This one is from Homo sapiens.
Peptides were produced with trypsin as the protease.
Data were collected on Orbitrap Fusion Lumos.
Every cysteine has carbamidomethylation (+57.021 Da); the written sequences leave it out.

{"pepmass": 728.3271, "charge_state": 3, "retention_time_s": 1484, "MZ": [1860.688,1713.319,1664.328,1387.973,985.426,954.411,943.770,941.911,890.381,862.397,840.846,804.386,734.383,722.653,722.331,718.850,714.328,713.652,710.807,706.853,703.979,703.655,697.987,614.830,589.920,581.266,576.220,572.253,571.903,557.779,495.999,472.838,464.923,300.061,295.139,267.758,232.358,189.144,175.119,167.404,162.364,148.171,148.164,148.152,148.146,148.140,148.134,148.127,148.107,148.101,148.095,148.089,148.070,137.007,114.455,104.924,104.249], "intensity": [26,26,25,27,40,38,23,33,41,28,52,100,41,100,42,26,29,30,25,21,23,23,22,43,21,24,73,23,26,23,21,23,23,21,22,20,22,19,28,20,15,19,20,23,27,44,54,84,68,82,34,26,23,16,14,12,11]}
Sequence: GRSCDSLNNRCEGSSVQTR [90%]
Modifications: only the fixed ones
Mass error: -0.4 ppm
Share of listed intensity explained: 33%
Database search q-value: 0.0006
From protein: Thrombospondin-1 (THBS1, P07996)
Position in protein: 403-421
Precursor neutral mass: 2181.959 Da
Order taken from the database: G1-R2, C4-D5, S6-N8, N9-E12, G13-S15, V16-Q17
Peaks accounted for: {"y1": 175.119, "b10-NH3 2+": 572.253, "b5": 576.220, "parent-H2O 3+": 722.331, "parent-NH3 3+": 722.653, "y7": 734.383, "y14 2+": 804.386, "b15 2+": 840.846, "b8": 890.381, "y16 2+": 941.911, "b17 2+": 954.411, "y17 2+": 985.426}